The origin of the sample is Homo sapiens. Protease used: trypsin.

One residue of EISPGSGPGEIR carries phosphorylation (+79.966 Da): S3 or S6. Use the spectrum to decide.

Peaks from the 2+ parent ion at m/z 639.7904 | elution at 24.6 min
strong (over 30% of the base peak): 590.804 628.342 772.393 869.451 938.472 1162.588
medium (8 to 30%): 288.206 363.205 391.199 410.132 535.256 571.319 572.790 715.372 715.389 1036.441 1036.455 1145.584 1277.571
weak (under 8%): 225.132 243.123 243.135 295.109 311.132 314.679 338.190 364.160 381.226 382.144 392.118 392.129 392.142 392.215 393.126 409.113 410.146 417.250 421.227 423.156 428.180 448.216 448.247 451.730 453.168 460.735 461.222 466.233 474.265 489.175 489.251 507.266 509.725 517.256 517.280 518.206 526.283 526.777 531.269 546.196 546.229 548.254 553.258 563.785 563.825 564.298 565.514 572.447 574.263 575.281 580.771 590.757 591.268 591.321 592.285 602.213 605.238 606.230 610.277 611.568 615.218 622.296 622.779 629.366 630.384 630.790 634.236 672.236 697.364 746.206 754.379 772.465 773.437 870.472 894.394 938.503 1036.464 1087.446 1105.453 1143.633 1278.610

The modification is located at S3, i.e. EIS(ph)PGSGPGEIR. For y7 at 715.372, y8 at 772.393 and y9 at 869.451, S3 gives a match and placement on S6 gives none.

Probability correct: 0.99
Explained peaks: 243.135 b2, 288.206 y2, 314.679 y6++, 382.144 a3, 392.118 b3-H2O, 409.113 int(S(ph)PGS), 410.132 b3, 417.250 y3, 466.233 b5-H3PO4, 474.265 y4, 489.175 b4-H2O, 509.725 y10-H2O++, 526.283 y11-H3PO4++, 546.196 b5-H2O, 553.258 b6-H3PO4, 571.319 y5, 590.804 precursor-H3PO4++, 610.277 b7-H3PO4, 628.342 y6, 630.790 precursor-H2O++, 697.364 y7-H2O, 715.372 y7, 754.379 y8-H2O, 772.393 y8, 869.451 y9, 938.472 y10-H3PO4, 1036.441 y10